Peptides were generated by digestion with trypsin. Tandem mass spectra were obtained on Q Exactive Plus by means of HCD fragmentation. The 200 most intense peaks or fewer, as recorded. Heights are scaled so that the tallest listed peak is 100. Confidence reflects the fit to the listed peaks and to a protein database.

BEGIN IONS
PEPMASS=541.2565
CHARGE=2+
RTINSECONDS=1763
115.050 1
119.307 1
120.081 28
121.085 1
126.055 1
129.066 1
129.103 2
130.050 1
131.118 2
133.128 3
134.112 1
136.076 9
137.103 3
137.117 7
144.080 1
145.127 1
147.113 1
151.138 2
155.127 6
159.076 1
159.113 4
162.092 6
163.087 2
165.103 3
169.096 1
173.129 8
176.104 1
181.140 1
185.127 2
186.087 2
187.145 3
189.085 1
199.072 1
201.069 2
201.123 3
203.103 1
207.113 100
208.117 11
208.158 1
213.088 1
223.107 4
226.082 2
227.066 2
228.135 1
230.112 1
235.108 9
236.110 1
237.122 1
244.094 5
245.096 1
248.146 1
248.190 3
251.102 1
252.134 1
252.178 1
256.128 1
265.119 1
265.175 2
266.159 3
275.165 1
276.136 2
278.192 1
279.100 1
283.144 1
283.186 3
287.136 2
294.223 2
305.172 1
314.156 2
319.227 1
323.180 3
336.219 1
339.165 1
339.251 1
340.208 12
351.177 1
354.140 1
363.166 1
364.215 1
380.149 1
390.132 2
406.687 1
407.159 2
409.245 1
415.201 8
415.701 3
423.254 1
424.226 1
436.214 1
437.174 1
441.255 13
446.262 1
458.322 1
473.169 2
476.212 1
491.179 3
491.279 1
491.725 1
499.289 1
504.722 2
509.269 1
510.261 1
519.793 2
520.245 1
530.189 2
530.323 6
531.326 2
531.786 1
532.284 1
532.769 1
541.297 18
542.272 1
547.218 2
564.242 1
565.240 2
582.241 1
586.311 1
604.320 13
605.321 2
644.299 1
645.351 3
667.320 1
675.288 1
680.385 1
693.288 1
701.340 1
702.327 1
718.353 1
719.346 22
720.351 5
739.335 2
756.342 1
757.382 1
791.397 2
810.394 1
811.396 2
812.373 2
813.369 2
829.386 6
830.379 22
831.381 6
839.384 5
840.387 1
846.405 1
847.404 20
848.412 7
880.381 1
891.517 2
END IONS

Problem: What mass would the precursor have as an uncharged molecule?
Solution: 1080.498 Da, where the mass equals 2 times (m/z − 1.00728).

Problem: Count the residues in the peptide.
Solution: It contains 9 residues.

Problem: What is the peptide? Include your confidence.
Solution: SFQDYTGQK(+8.01) - 99%

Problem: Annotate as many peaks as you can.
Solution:
ion	m/z
Imm-F	120.08
Imm-F isotope	121.09
Imm-Y	136.08
y1-H2O	137.12
y1	155.13
int TG	159.08
int GQ	186.09
a2	207.11
a2 isotope	208.12
b2	235.11
b2 isotope	236.11
int YT-CO	237.12
int QD	244.09
int QD isotope	245.10
int DY-CO	251.10
int YT	265.12
y2-H2O	265.18
y2-NH3	266.16
int FQ	276.14
int DY	279.10
y2	283.19
int TGQ	287.14
y3-NH3	323.18
y3	340.21
b3	363.17
int QDY	407.16
y7-H2O++	415.20
y7-H2O++ isotope	415.70
y4-NH3	424.23
y4	441.26
y5-H2O	586.31
y5	604.32
y5 isotope	605.32
y6-H2O	701.34
y6	719.35
y6 isotope	720.35
y7-H2O	829.39
y7-NH3	830.38
y7-NH3 isotope	831.38
y7	847.40
y7 isotope	848.41

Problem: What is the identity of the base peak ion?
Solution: mz=207.113; ion=a2; description=the first 2 residues (SF), charge 1+, minus CO